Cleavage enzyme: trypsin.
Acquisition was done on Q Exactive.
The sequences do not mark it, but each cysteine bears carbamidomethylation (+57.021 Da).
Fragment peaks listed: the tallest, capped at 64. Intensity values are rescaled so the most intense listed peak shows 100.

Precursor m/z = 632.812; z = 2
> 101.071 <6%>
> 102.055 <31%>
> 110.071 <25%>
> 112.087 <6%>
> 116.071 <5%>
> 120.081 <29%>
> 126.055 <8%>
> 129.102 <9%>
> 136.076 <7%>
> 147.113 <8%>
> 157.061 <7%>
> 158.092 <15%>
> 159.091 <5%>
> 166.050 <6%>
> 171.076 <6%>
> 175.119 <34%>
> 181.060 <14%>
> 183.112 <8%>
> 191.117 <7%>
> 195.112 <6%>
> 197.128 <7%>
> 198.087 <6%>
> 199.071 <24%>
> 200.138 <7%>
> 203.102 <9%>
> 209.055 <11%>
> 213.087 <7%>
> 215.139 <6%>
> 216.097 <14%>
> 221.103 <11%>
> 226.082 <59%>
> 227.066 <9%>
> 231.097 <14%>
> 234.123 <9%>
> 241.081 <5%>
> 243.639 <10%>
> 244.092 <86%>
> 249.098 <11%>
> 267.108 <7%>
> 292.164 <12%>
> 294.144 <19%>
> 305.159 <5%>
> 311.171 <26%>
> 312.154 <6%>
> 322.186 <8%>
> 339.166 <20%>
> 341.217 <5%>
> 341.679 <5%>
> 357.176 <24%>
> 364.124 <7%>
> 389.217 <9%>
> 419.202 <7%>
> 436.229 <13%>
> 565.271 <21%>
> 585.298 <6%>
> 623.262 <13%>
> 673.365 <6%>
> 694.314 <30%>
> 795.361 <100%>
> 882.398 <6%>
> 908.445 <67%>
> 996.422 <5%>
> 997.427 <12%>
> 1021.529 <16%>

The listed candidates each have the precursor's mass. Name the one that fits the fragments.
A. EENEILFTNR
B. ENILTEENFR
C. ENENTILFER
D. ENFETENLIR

Choice B, ENILTEENFR.

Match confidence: very high
Fragment assignments: 102.055 [a1+], 112.087 [imm R-NH3], 120.081 [imm F], 158.092 [y1-NH3+], 175.119 [y1+], 197.128 [int. LT-H2O], 203.102 [int. TE-CO], 213.087 [int. TE-H2O], 215.139 [int. LT], 216.097 [a2+], 226.082 [b2-H2O+], 227.066 [b2-NH3+], 231.097 [int. TE], 244.092 [b2+], 305.159 [y2-NH3+], 322.186 [y2+], 339.166 [b3-H2O+], 341.217 [int. NIL], 357.176 [b3+], 419.202 [y3-NH3+], 436.229 [y3+], 565.271 [y4+], 694.314 [y5+], 795.361 [y6+], 908.445 [y7+], 1021.529 [y8+]